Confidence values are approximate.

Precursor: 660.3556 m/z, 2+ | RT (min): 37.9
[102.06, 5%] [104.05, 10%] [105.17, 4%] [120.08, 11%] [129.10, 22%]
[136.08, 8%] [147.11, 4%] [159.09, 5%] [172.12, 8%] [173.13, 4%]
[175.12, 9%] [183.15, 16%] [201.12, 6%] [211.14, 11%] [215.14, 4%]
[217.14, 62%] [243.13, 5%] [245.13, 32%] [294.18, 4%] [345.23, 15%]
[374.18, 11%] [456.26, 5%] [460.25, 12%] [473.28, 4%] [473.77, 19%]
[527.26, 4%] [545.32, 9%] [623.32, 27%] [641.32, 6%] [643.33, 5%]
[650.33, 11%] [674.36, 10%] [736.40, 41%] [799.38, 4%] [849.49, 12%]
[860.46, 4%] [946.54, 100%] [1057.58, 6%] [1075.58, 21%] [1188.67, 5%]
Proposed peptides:
1. MLEPILYDIGR - 0.99
Modified residues: none; Molecular formula: C60H98N14O17S; Monoisotopic mass: 1318.6955 Da; Mass error: +0.9 ppm; Share of listed intensity explained: 78%; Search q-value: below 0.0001; Order not shown by the fragments: I9-G10
Ions assigned:
946.54	y8
217.14	a2
736.40	y6
245.13	b2
623.32	y5
1075.58	y9
473.77	y8(2+)
183.15	internal PI-CO
345.23	y3
460.25	y4
849.49	y7
211.14	internal PI
374.18	b3
104.05	immonium M
175.12	y1
136.08	immonium Y
1057.58	y9-H2O
102.06	immonium E
243.13	internal LE
1188.67	y10
215.14	internal LE-CO
860.46	b7

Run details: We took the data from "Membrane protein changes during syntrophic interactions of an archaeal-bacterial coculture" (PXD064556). The study's record names Nitratidesulfovibrio vulgaris str. Hildenborough and Methanococcus maripaludis S2. Conditions of this sample: treatment: monoculture; material: whole cells; medium: CCMA medium, anaerobic, 37 °C; time: stationary phase. Digestion was done with trypsin. MS/MS on Orbitrap Exploris 480, fragmentation by HCD.